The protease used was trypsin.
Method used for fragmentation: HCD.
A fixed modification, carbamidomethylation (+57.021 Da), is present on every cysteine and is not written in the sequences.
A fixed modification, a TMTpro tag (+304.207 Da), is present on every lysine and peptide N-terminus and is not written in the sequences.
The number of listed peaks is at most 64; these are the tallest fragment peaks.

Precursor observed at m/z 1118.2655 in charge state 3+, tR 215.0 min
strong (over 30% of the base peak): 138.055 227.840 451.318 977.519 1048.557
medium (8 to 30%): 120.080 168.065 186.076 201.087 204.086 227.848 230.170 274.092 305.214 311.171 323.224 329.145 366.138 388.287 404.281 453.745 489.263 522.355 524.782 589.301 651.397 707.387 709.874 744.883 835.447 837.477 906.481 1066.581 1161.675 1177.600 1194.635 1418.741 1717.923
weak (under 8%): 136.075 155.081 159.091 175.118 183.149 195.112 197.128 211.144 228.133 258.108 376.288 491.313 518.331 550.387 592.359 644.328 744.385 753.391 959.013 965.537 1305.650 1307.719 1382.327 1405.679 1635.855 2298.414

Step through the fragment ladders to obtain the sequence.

From precursor m/z 1118.2655 and charge 3+, the neutral mass comes to 3351.775 Da.

y-ion ladder, read starting at the C-terminus, from H2O plus a proton (19.018):
y1 451.318: +432.300 = K(+304.21)
y2 522.355: +71.037 = A
y3 651.397: +129.042 = E
y4 837.477: +186.080 = W
y5 965.537: +128.060 = Q
y6 1066.581: +101.044 = T
y7 1194.635: +128.054 = Q
y8 1307.719: +113.084 = L/I
y(n) 1635.855: +328.136 = a stretch that the mass alone does not identify
Gap between the last y ion and the whole peptide (MH+): 1716.93 = a stretch that the mass alone does not identify

b series, N-terminal residue first, counted from a proton (1.007):
b1 404.281: +403.274 = V with the terminal +304.21
b2 491.313: +87.032 = S
b3 592.359: +101.046 = T
b4 707.387: +115.028 = D
b5 835.447: +128.060 = Q
b6 906.481: +71.034 = A
b7 977.519: +71.038 = A
b8 1048.557: +71.038 = A
b9 1177.600: +129.043 = E
b10 1305.650: +128.050 = Q
b11 1418.741: +113.091 = L/I
b(n) 1717.923: +299.182 = maybe L/I + W; order not shown

These steps get as far as VSTDQAAAEQL[299.182][328.136]LQTQWEAK, leaving the gaps open. Any L could be I.

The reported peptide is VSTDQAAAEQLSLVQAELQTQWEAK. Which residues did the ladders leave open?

299.182: SLV, 299.185 by calculation
328.136: QAE, 328.138 by calculation
Calculated mass 3351.781 Da; observed 3351.775 Da.

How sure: high, 99%
Fragment assignments: y1+ = 451.318, y2+ = 522.355, y3+ = 651.397, y4+ = 837.477, y5+ = 965.537, y6+ = 1066.581, y7+ = 1194.635, y8+ = 1307.719, y11+ = 1635.855, b1+ = 404.281, b2+ = 491.313, b3+ = 592.359, b4+ = 707.387, b5+ = 835.447, b6+ = 906.481, b7+ = 977.519, b8+ = 1048.557, b9+ = 1177.600, b10+ = 1305.650, b11+ = 1418.741, b14+ = 1717.923, y14-H2O++ = 959.013, a1+ = 376.288, internal AE = 201.087, internal VQ = 228.133, internal EQ = 258.108, internal AEQ = 329.145, Imm-W = 159.091, tag ion = 305.214